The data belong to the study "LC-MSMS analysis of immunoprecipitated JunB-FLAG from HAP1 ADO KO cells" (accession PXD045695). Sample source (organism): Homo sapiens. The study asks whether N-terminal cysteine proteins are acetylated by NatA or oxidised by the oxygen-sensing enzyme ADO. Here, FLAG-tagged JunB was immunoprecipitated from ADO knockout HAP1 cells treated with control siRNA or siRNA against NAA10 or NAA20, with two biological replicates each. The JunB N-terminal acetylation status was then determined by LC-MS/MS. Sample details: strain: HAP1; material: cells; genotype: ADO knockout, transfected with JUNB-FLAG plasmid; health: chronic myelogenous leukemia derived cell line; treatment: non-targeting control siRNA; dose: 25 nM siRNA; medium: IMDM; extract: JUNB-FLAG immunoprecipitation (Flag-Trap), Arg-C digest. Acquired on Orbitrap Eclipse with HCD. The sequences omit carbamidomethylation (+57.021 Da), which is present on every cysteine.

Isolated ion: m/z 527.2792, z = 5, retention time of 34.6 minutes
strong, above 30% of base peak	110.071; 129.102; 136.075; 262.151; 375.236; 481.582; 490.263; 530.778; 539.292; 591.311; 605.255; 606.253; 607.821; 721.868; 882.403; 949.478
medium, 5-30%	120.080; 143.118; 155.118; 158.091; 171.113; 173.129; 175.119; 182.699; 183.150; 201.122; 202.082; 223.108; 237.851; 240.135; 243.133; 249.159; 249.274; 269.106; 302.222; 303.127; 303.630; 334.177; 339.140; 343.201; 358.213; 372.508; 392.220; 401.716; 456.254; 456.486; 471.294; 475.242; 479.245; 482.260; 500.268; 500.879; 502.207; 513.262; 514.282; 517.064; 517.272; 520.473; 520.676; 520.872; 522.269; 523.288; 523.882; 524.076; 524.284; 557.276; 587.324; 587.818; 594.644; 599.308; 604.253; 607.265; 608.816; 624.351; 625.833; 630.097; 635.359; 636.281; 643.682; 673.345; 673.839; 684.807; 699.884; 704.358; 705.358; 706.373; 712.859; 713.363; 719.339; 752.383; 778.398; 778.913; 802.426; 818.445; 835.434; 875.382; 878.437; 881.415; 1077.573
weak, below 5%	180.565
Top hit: KAASLKSNYNLPMHKMINTDLSR (99%)
Modifications: none | Bonds covered: 16 of 22 | From protein: Large ribosomal subunit protein uL4 (RPL4, P36578) | Measured neutral mass: 2631.360 Da | Order not shown by the fragments: K1-S4, K6-Y9
Explained peaks: y1 at 175.119, y2 at 262.151, y3 at 375.236, y4 at 490.263, y5 at 591.311, y6 at 705.358, y7 at 818.445, y8 at 949.478, y8++ at 475.242, y10++ at 607.821, y11++ at 673.345, y12++ at 721.868, y12+++ at 481.582, y14++ at 835.434, b4 at 358.213, b5 at 471.294, b10 at 1077.573, b10++ at 539.292, b14++ at 778.398, y1-NH3 at 158.091, y10-NH3++ at 599.308, y12-H2O++ at 712.859, y12-NH3++ at 713.363, b8-NH3++ at 392.220, b10-NH3++ at 530.778, b11-NH3++ at 587.324, b12-H2O++ at 635.359, precursor-NH3^5 at 523.882, internal SL-CO at 173.129, internal SL at 201.122, internal SN at 202.082, internal MH at 269.106, internal AASL at 343.201, internal LPMH at 479.245, immonium H at 110.071, immonium Y at 136.075